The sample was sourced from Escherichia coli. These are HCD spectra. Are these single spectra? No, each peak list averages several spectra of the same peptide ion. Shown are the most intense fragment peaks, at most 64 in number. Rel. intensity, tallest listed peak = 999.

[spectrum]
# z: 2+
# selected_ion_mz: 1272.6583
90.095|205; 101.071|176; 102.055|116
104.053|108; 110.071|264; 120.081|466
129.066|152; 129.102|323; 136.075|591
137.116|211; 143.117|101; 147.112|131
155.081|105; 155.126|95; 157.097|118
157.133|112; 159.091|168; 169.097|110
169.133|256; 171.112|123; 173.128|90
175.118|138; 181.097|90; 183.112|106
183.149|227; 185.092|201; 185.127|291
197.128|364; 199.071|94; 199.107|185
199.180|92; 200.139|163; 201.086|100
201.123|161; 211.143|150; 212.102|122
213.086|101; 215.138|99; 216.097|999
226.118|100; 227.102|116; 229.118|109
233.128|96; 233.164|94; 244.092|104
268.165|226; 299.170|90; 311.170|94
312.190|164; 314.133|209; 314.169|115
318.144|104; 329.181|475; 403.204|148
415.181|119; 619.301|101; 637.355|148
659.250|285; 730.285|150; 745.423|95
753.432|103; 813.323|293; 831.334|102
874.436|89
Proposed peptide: TNILAEFPVAWVDKNVQANGTEK
Est. probability: 0.60
Peak identities: [(101.071, "imm(Q)"), (102.055, "imm(E)"), (120.081, "imm(F)"), (129.102, "y1-H2O"), (147.112, "y1"), (159.091, "imm(W)"), (199.071, "b2-NH3"), (216.097, "b2"), (268.165, "int. PVA"), (299.170, "int. VQA"), (311.170, "b3-H2O"), (314.169, "int. LAE"), (329.181, "b3"), (619.301, "y6")]